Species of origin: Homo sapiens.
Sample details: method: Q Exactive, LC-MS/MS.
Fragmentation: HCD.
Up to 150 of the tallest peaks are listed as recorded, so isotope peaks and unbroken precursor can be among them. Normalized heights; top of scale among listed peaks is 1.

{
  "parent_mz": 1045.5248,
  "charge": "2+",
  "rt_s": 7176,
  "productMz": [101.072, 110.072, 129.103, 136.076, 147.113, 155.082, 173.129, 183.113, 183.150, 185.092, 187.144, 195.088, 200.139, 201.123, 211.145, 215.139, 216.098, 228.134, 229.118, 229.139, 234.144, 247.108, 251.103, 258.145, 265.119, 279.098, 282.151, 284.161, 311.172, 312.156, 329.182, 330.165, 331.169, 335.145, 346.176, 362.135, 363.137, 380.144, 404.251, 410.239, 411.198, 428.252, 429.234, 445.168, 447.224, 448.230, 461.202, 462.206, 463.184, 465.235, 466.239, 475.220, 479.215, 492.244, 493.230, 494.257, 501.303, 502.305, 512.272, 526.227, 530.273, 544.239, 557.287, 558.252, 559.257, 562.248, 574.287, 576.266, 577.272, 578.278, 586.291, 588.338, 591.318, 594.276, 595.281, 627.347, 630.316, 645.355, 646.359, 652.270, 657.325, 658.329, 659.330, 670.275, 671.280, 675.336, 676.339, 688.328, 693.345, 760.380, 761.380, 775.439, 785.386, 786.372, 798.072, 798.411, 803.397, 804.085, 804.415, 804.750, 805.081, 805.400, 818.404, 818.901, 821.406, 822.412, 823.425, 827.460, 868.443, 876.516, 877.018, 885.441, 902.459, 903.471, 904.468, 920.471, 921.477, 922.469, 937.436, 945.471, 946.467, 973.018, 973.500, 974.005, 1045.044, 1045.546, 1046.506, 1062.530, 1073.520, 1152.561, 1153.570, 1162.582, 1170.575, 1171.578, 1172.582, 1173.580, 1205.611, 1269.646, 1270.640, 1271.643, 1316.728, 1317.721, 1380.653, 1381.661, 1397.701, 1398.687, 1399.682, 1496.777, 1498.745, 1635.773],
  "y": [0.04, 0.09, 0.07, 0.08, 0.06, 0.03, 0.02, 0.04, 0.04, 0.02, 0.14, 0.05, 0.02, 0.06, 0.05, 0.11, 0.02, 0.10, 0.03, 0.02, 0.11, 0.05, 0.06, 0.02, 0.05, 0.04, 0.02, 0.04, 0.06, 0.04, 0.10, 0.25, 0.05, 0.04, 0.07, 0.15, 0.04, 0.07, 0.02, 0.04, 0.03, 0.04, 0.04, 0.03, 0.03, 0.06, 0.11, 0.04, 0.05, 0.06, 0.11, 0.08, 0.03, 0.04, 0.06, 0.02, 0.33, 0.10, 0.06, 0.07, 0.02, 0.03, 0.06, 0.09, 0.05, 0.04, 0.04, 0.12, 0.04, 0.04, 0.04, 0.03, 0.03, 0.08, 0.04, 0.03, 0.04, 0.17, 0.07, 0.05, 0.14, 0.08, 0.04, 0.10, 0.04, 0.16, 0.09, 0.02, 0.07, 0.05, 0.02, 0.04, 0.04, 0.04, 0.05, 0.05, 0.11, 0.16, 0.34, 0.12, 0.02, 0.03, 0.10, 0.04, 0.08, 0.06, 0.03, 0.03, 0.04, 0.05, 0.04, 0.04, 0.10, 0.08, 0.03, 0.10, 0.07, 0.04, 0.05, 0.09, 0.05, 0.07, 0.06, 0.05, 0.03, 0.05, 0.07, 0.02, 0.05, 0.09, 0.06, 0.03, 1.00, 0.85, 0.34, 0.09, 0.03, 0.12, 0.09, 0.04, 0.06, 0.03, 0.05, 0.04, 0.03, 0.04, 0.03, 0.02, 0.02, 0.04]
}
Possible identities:
1. TLDYTVQVPGAGQDGSPGLSK [very strong]
Modified residues: none
Formula: C90H144N24O33
Monoisotopic mass: 2089.0328 Da
Mass error: +1.1 ppm
Backbone bonds with an ion: 16 of 20
Protein match: Glycine N-methyltransferase (GNMT, Q14749)
Protein positions: 220-240
Stretches of unproven order: T1-L2, G10-A11, G12-Q13, G18-L19
Ion assignments:
- 1170.575: y(13)
- 1171.578: y(13) isotope
- 1172.582: y(13) 2nd isotope
- 501.303: y(5)
- 330.165: b(3)
- 645.355: y(7)
- 675.336: b(6)-H2O
- 362.135: int DYT-H2O
- 187.144: a(2)
- 1269.646: y(14)
- 576.266: b(5)-H2O
- 234.144: y(2)
- 215.139: b(2)
- 803.397: b(7)-H2O
- 228.134: int VQ
- 502.305: y(5) isotope
- 920.471: b(8)
- 902.459: b(8)-H2O
- 329.182: int TVQ
- 676.339: b(6)-H2O isotope
- 1270.640: y(14) isotope
- 1173.580: y(13) 3rd isotope
- 945.471: y(10)
- 1152.561: y(13)-H2O
- 594.276: b(5)
- 821.406: b(7)
- 136.076: imm Y
- 475.220: b(4)-H2O
- 129.103: y(1)-H2O
- 921.477: b(8) isotope
- 526.227: int PGAGQD
- 380.144: int DYT
- 646.359: y(7) isotope
- 693.345: b(6)
- 147.113: y(1)
- 251.103: int DY-CO
- 1153.570: y(13)-H2O isotope
- 201.123: int TV
- 311.172: int TVQ-H2O
- 822.412: b(7) isotope
- 493.230: b(4)
- 465.235: a(4)
- 331.169: b(3) isotope
- 247.108: int YT-H2O
- 946.467: y(10) isotope
- 760.380: y(8)
- 265.119: int YT
- 1073.520: y(12)
- 492.244: int YTVQ
- 428.252: int TVQV
- 363.137: int DYT-H2O isotope
- 279.098: int DY
- 183.113: int TV-H2O
- 312.156: b(3)-H2O
- 101.072: imm Q
- 1271.643: y(14) 2nd isotope
- 595.281: b(5) isotope
- 577.272: b(5)-H2O isotope
- 588.338: y(6)
- 479.215: int DYTV
- 411.198: int PGAGQ
- 155.082: int PG
- 627.347: y(7)-H2O
- 229.118: int LD
- 1397.701: y(15)
- 404.251: y(4)
- 1496.777: y(16)
- 229.139: int VQ isotope
- 173.129: int TV-CO
- 258.145: int GLS
- 200.139: int VQ-CO
- 185.092: int SP
- 761.380: y(8) isotope